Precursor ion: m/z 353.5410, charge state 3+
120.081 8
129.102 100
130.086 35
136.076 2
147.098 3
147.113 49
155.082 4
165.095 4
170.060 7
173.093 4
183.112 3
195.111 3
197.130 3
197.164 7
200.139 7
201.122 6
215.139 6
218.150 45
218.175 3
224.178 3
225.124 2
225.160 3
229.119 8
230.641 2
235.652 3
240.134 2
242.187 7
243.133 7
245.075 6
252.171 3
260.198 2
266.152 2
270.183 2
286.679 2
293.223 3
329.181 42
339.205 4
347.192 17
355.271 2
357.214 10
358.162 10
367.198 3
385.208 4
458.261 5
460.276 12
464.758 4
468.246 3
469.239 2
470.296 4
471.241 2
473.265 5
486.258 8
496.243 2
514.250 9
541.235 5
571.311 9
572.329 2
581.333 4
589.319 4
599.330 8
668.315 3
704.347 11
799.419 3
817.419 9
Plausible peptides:
#1 IKLDELEAK	99%
Chemical formula: C47H83N11O16 | Monoisotopic mass: 1057.6019 Da | Mass error: -0.7 ppm | Share of listed intensity explained: 78% | Bonds covered: 8 of 8 | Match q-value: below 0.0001 | Taxon: Cupriavidus metallidurans
Annotated peaks: y1-18 at 129.102, y1 at 147.113, y2 at 218.150, y3-18 at 329.181, y1-17 at 130.086, y3 at 347.192, y4 at 460.276, y6 at 704.347, internal-LDE at 358.162, internal-KLD at 357.214, y5-18 at 571.311, internal-KLDE at 486.258, internal-LD at 229.119, internal-EL at 243.133, b2 at 242.187, y2-18 at 200.139, internal-DE at 245.075, y2-17 at 201.122, internal-EL-28 at 215.139, y8(2+) at 473.265, y5 at 589.319, y3-18(2+) at 165.095, y8-17(2+) at 464.758, b5-18 at 581.333, b4 at 470.296, b2-18 at 224.178, y7-18 at 799.419, b4(2+) at 235.652, b2-17 at 225.160, y4(2+) at 230.641, internal-EL-18 at 225.124, b3 at 355.271

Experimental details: The sample was prepared from Cupriavidus metallidurans CH34. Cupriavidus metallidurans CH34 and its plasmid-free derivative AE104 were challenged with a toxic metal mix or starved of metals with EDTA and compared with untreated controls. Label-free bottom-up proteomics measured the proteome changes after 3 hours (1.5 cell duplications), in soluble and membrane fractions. Recorded for this sample: medium: Tris-buffered mineral salt medium with sodium gluconate. The enzyme used for digestion was trypsin. These are HCD spectra acquired on Orbitrap Exploris 480.